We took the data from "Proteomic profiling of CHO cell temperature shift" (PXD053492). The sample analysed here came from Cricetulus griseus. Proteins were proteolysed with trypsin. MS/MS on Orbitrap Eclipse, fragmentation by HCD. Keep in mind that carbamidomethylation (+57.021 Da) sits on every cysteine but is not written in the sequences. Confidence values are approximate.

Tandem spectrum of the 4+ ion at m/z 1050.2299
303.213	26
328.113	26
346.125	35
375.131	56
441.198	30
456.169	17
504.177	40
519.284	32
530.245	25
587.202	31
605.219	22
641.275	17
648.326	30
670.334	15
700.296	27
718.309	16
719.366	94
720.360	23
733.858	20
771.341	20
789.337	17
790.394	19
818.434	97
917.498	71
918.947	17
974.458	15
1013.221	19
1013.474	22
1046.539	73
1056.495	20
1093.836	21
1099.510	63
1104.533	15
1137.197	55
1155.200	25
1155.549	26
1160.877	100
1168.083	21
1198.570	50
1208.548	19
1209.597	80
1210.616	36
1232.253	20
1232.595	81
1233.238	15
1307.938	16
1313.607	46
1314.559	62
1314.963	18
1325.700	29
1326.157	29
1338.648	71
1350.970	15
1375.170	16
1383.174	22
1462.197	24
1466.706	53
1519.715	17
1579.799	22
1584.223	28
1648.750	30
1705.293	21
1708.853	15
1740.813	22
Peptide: MQDETIALEEDSADWEKELQQELQEYEVVAESEKR [99%]
Formula: C178H277N45O70S
Backbone bonds with an ion: 26 of 34
Observed mass: 4196.890 Da
Labelled peaks:
303.213	26 [y2]
328.113	26 [DET-H2O internal]
346.125	35 [DET internal]
375.131	56 [b3]
441.198	30 [?]
456.169	17 [?]
504.177	40 [b4]
519.284	32 [y4]
530.245	25 [?]
587.202	31 [b5-H2O]
605.219	22 [b5]
641.275	17 [?]
648.326	30 [y5]
670.334	15 [?]
700.296	27 [b6-H2O]
718.309	16 [b6]
719.366	94 [y6]
720.360	23 [?]
733.858	20 [y12(2+)]
771.341	20 [b7-H2O]
789.337	17 [b7]
790.394	19 [y13(2+)]
818.434	97 [y7]
917.498	71 [y8]
918.947	17 [y15(2+)]
974.458	15 [y16-NH3(2+)]
1013.221	19 [?]
1013.474	22 [y25(3+)]
1046.539	73 [y9]
1056.495	20 [y26(3+)]
1093.836	21 [?]
1099.510	63 [y27(3+)]
1104.533	15 [?]
1137.197	55 [y28(3+)]
1155.200	25 [?]
1155.549	26 [?]
1160.877	100 [y29(3+)]
1168.083	21 [y19(2+)]
1198.570	50 [y30(3+)]
1208.548	19 [?]
1209.597	80 [y10]
1210.616	36 [?]
1232.253	20 [y31(3+)]
1232.595	81 [y20(2+)]
1233.238	15 [?]
1307.938	16 [?]
1313.607	46 [y33(3+)]
1314.559	62 [?]
1314.963	18 [?]
1325.700	29 [?]
1326.157	29 [?]
1338.648	71 [y11]
1350.970	15 [?]
1375.170	16 [?]
1383.174	22 [y22(2+)]
1462.197	24 [y24(2+)]
1466.706	53 [y12]
1519.715	17 [y25(2+)]
1579.799	22 [y13]
1584.223	28 [y26(2+)]
1648.750	30 [y27(2+)]
1705.293	21 [y28(2+)]
1708.853	15 [y14]
1740.813	22 [y29(2+)]